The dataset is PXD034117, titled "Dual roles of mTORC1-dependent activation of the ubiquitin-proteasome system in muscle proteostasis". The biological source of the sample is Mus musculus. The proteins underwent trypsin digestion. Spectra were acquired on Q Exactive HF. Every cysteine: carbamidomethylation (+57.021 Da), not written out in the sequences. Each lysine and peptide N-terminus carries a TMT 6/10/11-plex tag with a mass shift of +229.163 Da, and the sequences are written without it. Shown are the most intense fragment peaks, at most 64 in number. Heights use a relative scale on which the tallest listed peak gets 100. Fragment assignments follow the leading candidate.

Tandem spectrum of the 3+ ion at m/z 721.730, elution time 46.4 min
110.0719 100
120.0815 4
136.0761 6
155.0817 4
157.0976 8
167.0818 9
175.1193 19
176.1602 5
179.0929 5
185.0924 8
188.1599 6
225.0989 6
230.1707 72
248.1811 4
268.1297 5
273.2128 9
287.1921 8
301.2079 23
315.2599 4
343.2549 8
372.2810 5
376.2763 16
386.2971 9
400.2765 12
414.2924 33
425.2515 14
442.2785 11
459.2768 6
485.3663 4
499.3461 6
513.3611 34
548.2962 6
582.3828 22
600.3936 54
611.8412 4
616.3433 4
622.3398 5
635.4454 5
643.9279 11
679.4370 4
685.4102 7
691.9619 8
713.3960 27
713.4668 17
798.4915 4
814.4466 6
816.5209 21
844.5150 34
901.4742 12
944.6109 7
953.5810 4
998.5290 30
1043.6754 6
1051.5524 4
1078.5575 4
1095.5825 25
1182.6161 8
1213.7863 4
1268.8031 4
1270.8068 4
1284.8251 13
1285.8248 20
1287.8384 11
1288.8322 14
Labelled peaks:
110.07: immonium H
120.08: immonium F
155.08: internal-PG
157.10: internal-SP-CO
167.08: internal-SP-H2O
175.12: y1
185.09: internal-SP
225.10: internal-HS
230.17: tag ion
273.21: a1
301.21: b1
386.30: a2
414.29: b2
425.25: y4-NH3
442.28: y4
485.37: a3
513.36: b3
548.30: y11²⁺
582.38: b4-H2O
600.39: b4
616.34: y6
679.44: b5-H2O
713.40: y7
814.45: y8
816.52: a6
844.52: b6
901.47: y9
998.53: y10
1078.56: y11-NH3
1095.58: y11
1182.62: y12
Possible identities:
* AIVSPFHSPPSTPSSPGIR, 0.99
Mods: only the fixed ones
Elemental formula: C95[13C]4H156N25[15N]O28
Bonds covered: 14 of 18
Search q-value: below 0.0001
From protein: CapZ-interacting protein (Rcsd1, Q3UZA1)
Measured neutral mass: 2162.168 Da
Residues the ladder does not order: P5-F6, P16-I18
Looks chimeric with: GLVGEIIKR, charge 2, m/z 721.98; its peaks: b2 400.28, b3 499.35, b5 685.41, b6 798.49, y6 944.61, y7 1043.68